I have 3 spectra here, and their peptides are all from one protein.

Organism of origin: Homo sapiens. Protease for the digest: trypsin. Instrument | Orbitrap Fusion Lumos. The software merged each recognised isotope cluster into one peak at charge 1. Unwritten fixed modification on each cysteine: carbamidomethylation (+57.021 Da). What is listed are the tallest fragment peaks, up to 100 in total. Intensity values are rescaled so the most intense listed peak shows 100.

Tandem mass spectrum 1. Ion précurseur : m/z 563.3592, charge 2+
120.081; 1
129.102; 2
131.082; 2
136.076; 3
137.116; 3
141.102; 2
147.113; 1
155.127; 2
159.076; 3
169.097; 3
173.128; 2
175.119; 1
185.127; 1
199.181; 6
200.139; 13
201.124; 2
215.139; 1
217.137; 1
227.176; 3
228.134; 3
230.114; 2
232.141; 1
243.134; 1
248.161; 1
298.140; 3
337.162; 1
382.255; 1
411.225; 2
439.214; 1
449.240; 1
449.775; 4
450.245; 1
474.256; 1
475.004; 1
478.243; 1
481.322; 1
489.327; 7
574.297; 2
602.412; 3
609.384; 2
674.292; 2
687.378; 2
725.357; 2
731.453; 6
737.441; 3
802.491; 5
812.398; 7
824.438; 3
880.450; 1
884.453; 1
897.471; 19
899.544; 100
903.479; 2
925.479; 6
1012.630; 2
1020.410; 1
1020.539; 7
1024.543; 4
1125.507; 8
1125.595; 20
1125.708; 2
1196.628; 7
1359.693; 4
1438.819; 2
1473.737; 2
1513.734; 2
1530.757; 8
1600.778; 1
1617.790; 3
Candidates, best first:
1) LLPAELPAK[+8.0142]R[+10.0083]: confident, 99%
Fragment matches:
- int. PA-28, 141.102
- int. PA, 169.097
- y1, 185.127
- a2, 199.181
- int. EL-28, 215.139
- b2, 227.176
- int. EL, 243.134
- int. PAE, 298.140
- int. LPAE, 411.225
- y4, 489.327
- y5, 602.412
- y6, 731.453
- y7, 802.491
- y8, 899.544
- y9, 1012.630
- precursor, 1125.708

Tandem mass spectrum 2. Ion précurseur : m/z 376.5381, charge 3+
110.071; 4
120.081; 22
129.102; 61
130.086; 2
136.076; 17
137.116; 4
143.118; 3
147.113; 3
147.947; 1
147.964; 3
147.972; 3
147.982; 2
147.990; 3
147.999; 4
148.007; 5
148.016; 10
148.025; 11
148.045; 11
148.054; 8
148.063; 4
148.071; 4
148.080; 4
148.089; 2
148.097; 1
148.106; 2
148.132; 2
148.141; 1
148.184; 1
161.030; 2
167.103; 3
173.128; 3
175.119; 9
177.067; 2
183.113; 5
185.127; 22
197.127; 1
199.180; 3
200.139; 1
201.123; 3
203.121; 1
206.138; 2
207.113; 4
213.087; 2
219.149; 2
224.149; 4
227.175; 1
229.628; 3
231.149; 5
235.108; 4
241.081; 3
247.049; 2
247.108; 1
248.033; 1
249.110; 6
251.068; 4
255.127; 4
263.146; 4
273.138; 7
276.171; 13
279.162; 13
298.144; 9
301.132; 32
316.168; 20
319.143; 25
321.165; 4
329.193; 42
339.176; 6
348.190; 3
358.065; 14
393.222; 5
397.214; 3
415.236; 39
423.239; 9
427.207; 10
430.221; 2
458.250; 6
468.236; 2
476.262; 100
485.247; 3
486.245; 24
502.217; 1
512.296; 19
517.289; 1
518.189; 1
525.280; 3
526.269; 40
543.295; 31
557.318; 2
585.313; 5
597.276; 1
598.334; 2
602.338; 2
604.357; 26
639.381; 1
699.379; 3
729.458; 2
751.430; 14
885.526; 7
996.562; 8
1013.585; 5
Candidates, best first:
1) SK[+8.0142]DFVQVMR[+10.0083]: confident, 99%
Fragment matches:
- imm(F), 120.081
- y1, 185.127
- b2-18, 206.138
- b2, 224.149
- y2, 316.168
- b3-18, 321.165
- b3, 339.176
- y3, 415.236
- a4, 458.250
- b4-18, 468.236
- b4, 486.245
- y4-17, 526.269
- y4, 543.295
- a5, 557.318
- b5, 585.313

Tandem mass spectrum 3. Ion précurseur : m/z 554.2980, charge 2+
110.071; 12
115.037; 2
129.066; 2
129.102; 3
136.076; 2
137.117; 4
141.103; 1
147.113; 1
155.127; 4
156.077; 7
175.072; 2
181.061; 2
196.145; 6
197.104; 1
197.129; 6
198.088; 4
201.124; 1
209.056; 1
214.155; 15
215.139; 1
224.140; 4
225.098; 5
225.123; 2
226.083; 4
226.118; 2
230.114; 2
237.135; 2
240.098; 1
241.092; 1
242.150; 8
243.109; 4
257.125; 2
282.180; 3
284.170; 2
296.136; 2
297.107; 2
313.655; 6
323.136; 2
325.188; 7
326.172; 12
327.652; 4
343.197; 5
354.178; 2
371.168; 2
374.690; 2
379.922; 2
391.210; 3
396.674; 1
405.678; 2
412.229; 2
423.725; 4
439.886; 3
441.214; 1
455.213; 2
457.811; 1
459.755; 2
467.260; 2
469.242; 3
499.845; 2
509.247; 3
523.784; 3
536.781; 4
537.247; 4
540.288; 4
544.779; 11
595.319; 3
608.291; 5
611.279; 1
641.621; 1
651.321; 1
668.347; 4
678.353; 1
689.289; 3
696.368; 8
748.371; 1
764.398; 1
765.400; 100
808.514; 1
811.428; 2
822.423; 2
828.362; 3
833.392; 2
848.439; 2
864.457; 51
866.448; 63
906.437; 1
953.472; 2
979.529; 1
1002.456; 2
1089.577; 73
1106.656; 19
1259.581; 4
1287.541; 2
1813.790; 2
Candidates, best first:
1) QITPQQQEK[+8.0142]: confident, 99%
Fragment matches:
- y1-18, 137.117
- y1, 155.127
- int. IT-18, 197.129
- a2, 214.155
- int. IT, 215.139
- b2-18, 224.140
- b2-17, 225.123
- int. PQ, 226.118
- b2, 242.150
- int. QQ, 257.125
- y2, 284.170
- b3-18, 325.188
- b3-17, 326.172
- b3, 343.197
- int. PQQ, 354.178
- y6-17^2, 374.690
- y3, 412.229
- y4, 540.288
- int. PQQQE, 611.279
- y5-17, 651.321
- y5, 668.347
- b6-18, 678.353
- b6, 696.368
- y6-17, 748.371
- y6, 765.400
- y7-18, 848.439
- y7, 866.448
- b8, 953.472
- y8, 979.529

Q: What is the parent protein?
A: DNA-dependent protein kinase catalytic subunit (PRKDC, P78527).